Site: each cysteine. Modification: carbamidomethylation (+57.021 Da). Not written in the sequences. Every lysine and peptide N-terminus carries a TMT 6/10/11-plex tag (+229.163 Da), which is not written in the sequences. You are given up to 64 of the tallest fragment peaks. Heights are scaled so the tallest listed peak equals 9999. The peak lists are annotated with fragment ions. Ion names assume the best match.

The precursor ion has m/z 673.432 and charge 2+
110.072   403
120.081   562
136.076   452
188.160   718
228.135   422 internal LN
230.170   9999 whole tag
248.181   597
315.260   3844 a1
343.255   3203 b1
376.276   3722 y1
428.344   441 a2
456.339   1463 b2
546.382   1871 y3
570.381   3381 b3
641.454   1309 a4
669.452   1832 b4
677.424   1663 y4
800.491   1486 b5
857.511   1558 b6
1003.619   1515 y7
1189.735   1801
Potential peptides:
1) ILNVMGIK: 99%
Modified residues: only the fixed ones
Elemental formula: C56[13C]8H114N12[15N]2O14S
Theoretical neutral mass: 1344.8569 Da
Matched intensity: 89%
Bond coverage: 7 of 7
Neutral mass: 1344.849 Da
Residues whose order the peaks leave open: none

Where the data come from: Origin (species): Danio rerio. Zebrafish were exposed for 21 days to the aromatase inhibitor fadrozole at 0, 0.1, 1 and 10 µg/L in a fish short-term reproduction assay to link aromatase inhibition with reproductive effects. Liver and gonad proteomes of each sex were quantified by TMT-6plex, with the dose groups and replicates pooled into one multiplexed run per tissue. The sample: material: liver; time: 21 days exposure. Proteins were cut into peptides with trypsin. Spectra were acquired on Q Exactive.